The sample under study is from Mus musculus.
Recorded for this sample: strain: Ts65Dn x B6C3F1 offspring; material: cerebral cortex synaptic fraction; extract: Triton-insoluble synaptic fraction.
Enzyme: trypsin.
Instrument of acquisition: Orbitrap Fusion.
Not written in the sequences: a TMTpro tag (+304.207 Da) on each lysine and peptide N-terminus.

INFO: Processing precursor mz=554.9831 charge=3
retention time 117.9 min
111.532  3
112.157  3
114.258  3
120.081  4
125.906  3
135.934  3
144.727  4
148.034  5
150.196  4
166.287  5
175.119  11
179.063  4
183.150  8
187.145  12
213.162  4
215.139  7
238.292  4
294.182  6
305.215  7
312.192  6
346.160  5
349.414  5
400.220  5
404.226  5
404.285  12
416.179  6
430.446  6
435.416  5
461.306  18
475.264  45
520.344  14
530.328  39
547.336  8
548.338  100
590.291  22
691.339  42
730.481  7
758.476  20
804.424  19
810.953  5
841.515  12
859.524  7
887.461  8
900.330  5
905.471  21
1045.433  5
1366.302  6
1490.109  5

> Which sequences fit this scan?
  VGSPLTLTDAQTR (0.99)

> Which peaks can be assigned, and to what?
175.12  y1 +R
404.23  y3 +QT
475.26  y4 +A
590.29  y5 +D
691.34  y6 +T
804.42  y7 +L
905.47  y8 +T
404.29  b1 +V
461.31  b2 +G
548.34  b3 +S
758.48  b5 +PL
859.52  b6 +T
887.46  y8-H2O
530.33  b3-H2O
841.52  b6-H2O
520.34  a3
730.48  a5
187.15  int. LT-CO
215.14  int. LT
294.18  int. PLT-H2O
312.19  int. PLT
416.18  int. TDAQ
305.22  cleaved tag

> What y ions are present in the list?
y1, y3, y4, y5, y6, y7 and y8.

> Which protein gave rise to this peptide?
Plakophilin-4 (Pkp4, Q68FH0), residues 311 to 323.

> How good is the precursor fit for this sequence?
We calculate m/z 554.9830, so the error is +0.1 ppm.

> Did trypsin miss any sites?
None.